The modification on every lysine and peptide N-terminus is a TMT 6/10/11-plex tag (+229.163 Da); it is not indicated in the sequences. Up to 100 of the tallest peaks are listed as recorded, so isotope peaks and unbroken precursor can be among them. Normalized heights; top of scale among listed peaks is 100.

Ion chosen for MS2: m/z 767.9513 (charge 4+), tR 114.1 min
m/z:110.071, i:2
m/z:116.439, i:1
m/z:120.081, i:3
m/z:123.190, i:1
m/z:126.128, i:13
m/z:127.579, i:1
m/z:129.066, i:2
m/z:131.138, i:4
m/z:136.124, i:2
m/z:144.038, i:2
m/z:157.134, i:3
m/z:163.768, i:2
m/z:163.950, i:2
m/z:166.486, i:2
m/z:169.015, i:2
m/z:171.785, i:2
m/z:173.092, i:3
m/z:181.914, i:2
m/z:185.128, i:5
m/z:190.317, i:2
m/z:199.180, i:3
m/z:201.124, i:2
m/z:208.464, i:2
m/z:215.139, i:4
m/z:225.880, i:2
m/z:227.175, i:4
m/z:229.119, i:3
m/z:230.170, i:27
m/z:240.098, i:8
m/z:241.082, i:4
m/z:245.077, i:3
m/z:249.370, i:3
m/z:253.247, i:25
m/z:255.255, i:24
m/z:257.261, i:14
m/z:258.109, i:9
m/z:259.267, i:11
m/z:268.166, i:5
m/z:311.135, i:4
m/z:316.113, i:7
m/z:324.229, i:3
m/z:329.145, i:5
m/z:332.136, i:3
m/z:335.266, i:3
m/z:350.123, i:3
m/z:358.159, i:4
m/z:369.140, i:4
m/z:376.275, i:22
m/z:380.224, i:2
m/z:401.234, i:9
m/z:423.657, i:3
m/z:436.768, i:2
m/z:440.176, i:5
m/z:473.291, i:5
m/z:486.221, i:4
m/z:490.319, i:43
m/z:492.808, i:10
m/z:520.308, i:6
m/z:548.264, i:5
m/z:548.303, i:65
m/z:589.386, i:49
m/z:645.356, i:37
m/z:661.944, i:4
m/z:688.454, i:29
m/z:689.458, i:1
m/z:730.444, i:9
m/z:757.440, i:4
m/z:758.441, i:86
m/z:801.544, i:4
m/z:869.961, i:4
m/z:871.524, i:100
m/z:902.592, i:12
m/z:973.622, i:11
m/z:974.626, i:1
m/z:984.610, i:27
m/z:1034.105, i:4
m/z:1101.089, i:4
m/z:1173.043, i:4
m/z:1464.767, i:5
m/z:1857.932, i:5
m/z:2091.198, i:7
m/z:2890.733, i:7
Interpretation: NGFPILIIAEDIEQEALATLVVNK
Estimated confidence: high
Modified residues: only the fixed ones
Formula: C135[13C]8H236N30[15N]2O41
Calculated mass: 3067.7575 Da
Backbone bonds with an ion: 13 of 23
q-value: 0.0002
Source protein: RuBisCO large subunit-binding protein subunit beta, chloroplastic (KIW84_060500, A0A9D4W1M3)
Species: Pisum sativum
Precursor neutral mass: 3067.776 Da
Order not shown by the fragments: N1-G2, I8-L17
Labelled peaks:
immonium F 120.081
reporter ion 126.128
reporter ion 131.138
int. IA-CO 157.134
int. AT 173.092
int. IA 185.128
int. IL-CO 199.180
int. DI-CO 201.124
int. TL 215.139
int. IL 227.175
int. DI 229.119
tag ion 230.170
int. EQ-H2O 240.098
int. ED 245.077
int. EQ 258.109
int. QEA-H2O 311.135
int. AED 316.113
int. PIL 324.229
int. QEA 329.145
int. EDI 358.159
y_1 376.275
b_2 401.234
y_2-NH3 473.291
int. DIEQ 486.221
y_2 490.319
a_3 520.308
b_3 548.303
y_3 589.386
b_4 645.356
y_4 688.454
y_4 isotope 689.458
a_5 730.444
b_5 758.441
y_5 801.544
b_6 871.524
y_6 902.592
y_7 973.622
y_7 isotope 974.626
b_7 984.610

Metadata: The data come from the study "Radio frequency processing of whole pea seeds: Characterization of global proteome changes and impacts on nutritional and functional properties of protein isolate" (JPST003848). Organism(s): Lathyrus oleraceus subsp. oleraceus. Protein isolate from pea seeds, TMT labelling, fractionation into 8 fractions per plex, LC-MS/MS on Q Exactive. The sample: material: seed protein isolate. Proteins were subjected to digestion with trypsin. The data come from Q Exactive.